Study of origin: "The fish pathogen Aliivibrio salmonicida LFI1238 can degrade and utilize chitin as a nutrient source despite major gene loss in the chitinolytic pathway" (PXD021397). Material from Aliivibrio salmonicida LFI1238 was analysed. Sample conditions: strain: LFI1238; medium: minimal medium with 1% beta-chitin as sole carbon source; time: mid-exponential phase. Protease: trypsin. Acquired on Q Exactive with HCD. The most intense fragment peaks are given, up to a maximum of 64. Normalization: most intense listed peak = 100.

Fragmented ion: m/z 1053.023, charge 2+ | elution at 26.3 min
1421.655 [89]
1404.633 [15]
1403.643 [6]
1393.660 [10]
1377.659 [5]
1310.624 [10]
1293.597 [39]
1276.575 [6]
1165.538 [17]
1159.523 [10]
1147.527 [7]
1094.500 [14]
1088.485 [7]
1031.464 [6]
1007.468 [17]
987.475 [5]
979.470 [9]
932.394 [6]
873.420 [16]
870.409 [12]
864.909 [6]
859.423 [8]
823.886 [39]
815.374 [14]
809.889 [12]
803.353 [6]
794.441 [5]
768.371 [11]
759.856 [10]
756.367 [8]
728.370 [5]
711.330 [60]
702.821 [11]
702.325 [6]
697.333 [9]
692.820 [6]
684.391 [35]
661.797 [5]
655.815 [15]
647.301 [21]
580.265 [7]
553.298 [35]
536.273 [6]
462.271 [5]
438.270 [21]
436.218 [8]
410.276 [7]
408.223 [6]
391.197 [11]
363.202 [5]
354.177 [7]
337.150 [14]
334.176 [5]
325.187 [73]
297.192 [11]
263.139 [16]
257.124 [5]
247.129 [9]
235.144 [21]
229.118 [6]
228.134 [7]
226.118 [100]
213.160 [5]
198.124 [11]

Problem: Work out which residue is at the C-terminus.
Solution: L/I = leucine or isoleucine.

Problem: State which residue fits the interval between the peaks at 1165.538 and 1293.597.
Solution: Observed 128.059, residue mass 128.059, matched to glutamine (Q).

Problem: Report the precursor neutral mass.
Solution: Neutral mass = 2 × (m/z − 1.00728) = 2104.031 Da.

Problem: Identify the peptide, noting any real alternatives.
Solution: VYAGVEHNHSAQQPQVLDI, 0.99

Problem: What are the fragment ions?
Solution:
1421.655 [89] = b13
1404.633 [15] = b13-NH3
1403.643 [6] = b13-H2O
1393.660 [10] = a13
1377.659 [5] = ?
1310.624 [10] = ?
1293.597 [39] = b12
1276.575 [6] = b12-NH3
1165.538 [17] = b11
1159.523 [10] = ?
1147.527 [7] = b11-H2O
1094.500 [14] = b10
1088.485 [7] = ?
1031.464 [6] = ?
1007.468 [17] = b9
987.475 [5] = b18²⁺
979.470 [9] = a9
932.394 [6] = ?
873.420 [16] = b16²⁺
870.409 [12] = b8
864.909 [6] = b16-NH3²⁺
859.423 [8] = ?
823.886 [39] = b15²⁺
815.374 [14] = b15-NH3²⁺
809.889 [12] = ?
803.353 [6] = ?
794.441 [5] = y7-H2O
768.371 [11] = ?
759.856 [10] = b14²⁺
756.367 [8] = b7
728.370 [5] = a7
711.330 [60] = b13²⁺
702.821 [11] = b13-NH3²⁺
702.325 [6] = b13-H2O²⁺
697.333 [9] = ?
692.820 [6] = ?
684.391 [35] = y6
661.797 [5] = ?
655.815 [15] = ?
647.301 [21] = b12²⁺
580.265 [7] = ?
553.298 [35] = internal PQVLD
536.273 [6] = ?
462.271 [5] = ?
438.270 [21] = internal PQVL
436.218 [8] = ?
410.276 [7] = ?
408.223 [6] = ?
391.197 [11] = b4
363.202 [5] = a4
354.177 [7] = internal QQP
337.150 [14] = ?
334.176 [5] = b3
325.187 [73] = internal PQV
297.192 [11] = ?
263.139 [16] = b2
257.124 [5] = internal QQ
247.129 [9] = y2
235.144 [21] = a2
229.118 [6] = y2-H2O
228.134 [7] = internal QV
226.118 [100] = internal QP
213.160 [5] = internal VL
198.124 [11] = internal QP-CO

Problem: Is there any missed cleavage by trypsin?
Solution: None.

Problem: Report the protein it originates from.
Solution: Large ribosomal subunit protein uL13 (rplM, B6ELJ5), residues 124 to 142.

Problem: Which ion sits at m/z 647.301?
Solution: You are looking at b12²⁺ at m/z 647.301, which corresponds to the first 12 residues (VYAGVEHNHSAQ), charge 2+.

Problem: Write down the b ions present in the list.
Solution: b2, b3, b4, b7, b8, b9, b10, b11, b12, b13, b14, b15, b16 and b18.